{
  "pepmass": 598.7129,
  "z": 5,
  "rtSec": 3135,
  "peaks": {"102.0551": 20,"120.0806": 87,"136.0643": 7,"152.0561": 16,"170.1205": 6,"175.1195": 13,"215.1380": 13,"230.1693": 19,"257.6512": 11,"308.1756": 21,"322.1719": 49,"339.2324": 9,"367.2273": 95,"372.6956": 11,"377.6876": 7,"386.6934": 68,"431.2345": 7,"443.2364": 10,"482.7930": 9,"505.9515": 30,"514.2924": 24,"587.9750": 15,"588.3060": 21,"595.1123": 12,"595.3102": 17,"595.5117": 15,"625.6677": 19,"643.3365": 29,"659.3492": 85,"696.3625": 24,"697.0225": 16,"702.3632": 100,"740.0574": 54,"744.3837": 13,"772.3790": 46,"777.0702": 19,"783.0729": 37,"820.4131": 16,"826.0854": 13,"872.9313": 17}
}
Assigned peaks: 102.0551 Imm-E, 120.0806 Imm-F, 175.1195 y1, 215.1380 internal TI, 230.1693 intact tag, 257.6512 b2++, 322.1719 b3++, 339.2324 a1, 367.2273 b1, 377.6876 b4-H2O++, 386.6934 b4++, 431.2345 y3, 443.2364 b5++, 505.9515 y10+++, 514.2924 b2, 587.9750 y12+++, 588.3060 y12+++ isotope, 595.1123 precursor-H2O^5, 595.3102 precursor-NH3^5, 595.5117 precursor-NH3^5 isotope, 625.6677 y13+++, 643.3365 b3, 659.3492 y14+++, 702.3632 y15+++, 740.0574 y16+++, 744.3837 a4, 772.3790 b4, 783.0729 y17+++, 826.0854 y18+++
Possible sequences: {"[+229.1629]-HFEELETIMDREK[+229.1629]EALEQQR": 0.99}
Molecular formula: C123[13C]8H211N33[15N]2O42S | Monoisotopic mass: 2988.5381 Da | Error: -3.3 ppm | Explained intensity: 85% | Bond coverage: 11 of 19 | Source protein: SWI/SNF complex subunit SMARCC1 (SMARCC1, Q92922) | Location: 913-932

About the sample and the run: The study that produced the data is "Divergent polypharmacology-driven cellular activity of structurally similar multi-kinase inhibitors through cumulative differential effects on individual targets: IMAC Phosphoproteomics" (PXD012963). The sample was taken from Homo sapiens. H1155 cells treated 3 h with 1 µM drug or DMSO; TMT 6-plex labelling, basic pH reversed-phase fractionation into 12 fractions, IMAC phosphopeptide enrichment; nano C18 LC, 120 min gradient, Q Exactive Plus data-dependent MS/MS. Protease for the digest: trypsin.